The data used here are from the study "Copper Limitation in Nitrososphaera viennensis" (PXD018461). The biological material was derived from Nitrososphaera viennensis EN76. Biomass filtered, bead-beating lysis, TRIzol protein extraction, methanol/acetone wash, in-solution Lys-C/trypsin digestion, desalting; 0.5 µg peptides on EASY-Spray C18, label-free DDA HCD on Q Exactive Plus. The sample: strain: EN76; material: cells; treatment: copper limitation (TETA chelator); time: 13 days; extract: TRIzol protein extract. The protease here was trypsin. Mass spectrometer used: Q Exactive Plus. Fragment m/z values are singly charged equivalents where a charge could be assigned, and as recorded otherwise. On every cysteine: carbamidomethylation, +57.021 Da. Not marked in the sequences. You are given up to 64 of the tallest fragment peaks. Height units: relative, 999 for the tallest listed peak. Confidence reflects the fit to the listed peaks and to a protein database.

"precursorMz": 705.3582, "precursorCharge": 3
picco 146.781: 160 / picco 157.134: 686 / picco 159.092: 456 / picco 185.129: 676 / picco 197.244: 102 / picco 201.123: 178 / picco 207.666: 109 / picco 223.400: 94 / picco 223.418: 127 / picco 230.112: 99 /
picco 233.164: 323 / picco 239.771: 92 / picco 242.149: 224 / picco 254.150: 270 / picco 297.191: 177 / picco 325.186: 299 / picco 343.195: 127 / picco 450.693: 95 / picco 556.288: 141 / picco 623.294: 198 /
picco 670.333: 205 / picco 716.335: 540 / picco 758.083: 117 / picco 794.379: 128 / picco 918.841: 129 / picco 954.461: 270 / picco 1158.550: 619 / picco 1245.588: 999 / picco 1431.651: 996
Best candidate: IAGTLAGVWSGFFHNYAFR 99%
Mods: none; Error: -0.3 ppm; Matched intensity: 77%; Organism: Nitrososphaera viennensis; Precursor neutral mass: 2113.053 Da
Annotation: a2 (157.134), W immonium (159.092), b2 (185.129), internal-AGT (230.112), b3 (242.149), b4-H2O (325.186), b4 (343.195), y4 (556.288), y10^2 (623.294), y5 (670.333), y11^2 (716.335), y13^2 (794.379), y7 (954.461), y9 (1158.550), y10 (1245.588), y11 (1431.651)